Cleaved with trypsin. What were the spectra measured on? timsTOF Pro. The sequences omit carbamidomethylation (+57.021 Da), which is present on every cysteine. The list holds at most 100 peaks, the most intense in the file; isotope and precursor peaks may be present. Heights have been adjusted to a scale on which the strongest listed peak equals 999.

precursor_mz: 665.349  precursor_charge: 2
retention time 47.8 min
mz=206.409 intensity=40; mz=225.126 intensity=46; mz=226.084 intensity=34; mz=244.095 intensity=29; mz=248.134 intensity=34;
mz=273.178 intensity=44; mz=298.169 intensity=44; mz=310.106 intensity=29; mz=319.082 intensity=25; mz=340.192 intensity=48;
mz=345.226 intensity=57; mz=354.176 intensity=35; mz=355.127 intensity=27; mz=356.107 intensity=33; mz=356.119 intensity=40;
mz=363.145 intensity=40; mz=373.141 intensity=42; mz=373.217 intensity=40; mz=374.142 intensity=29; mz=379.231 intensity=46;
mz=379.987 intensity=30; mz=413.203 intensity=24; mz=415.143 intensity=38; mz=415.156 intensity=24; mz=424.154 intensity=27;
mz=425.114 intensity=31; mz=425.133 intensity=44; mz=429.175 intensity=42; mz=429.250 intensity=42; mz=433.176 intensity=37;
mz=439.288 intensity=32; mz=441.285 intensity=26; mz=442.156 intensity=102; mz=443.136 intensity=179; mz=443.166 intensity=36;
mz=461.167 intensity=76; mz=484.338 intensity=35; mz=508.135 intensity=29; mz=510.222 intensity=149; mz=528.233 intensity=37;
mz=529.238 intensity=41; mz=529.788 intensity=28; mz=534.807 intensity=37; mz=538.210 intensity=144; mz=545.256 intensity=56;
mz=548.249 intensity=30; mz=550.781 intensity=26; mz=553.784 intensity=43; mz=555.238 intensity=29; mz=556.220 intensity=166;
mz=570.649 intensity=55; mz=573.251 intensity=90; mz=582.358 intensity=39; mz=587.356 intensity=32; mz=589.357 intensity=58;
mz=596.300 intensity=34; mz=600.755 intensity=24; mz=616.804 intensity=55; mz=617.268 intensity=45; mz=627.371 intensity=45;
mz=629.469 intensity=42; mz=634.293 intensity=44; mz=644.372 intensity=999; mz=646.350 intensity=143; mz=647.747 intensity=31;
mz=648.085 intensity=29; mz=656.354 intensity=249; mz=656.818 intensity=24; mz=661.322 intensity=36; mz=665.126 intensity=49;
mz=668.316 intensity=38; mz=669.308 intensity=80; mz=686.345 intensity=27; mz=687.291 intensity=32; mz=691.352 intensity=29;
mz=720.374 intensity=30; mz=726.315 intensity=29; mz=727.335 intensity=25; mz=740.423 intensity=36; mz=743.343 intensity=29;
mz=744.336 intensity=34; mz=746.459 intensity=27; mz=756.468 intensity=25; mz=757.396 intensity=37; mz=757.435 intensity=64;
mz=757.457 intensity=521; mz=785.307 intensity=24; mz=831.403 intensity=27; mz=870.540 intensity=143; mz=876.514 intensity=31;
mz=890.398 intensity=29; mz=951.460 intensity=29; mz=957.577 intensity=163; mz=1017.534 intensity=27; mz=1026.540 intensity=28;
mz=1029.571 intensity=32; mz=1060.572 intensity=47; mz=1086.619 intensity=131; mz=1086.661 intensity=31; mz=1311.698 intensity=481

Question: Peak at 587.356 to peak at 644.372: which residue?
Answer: The residue matching the gap of 57.016 is glycine (G), residue mass 57.021.

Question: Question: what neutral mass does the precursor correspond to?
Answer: 1328.683 Da. Working: subtract the proton mass 1.00728 from the m/z, then multiply by 2.

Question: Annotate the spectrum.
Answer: 345.226 is y(3); 587.356 is y(5); 644.372 is y(6); 757.457 is y(7); 379.231 is y(7)++; 870.540 is y(8); 957.577 is y(9); 1086.619 is y(10); 244.095 is b(2); 373.141 is b(3); 573.251 is b(5); 686.345 is b(6); 743.343 is b(7); 441.285 is y(4)-NH3; 740.423 is y(7)-NH3; 534.807 is y(10)-H2O++; 226.084 is b(2)-H2O; 355.127 is b(3)-H2O; 356.107 is b(3)-NH3; 442.156 is b(4)-H2O; 443.136 is b(4)-NH3; 555.238 is b(5)-H2O; 556.220 is b(5)-NH3; 668.316 is b(6)-H2O; 669.308 is b(6)-NH3; 545.256 is a(5); 656.354 is precursor-H2O++

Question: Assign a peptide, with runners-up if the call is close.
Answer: QDESLLGELGLR - high

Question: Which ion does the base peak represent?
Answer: The ion y(6) gives the peak at m/z 644.372; it corresponds to the last 6 residues (GELGLR), charge 1+.

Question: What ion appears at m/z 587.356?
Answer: Peak at m/z 587.356, assigned y(5): the last 5 residues (ELGLR), charge 1+.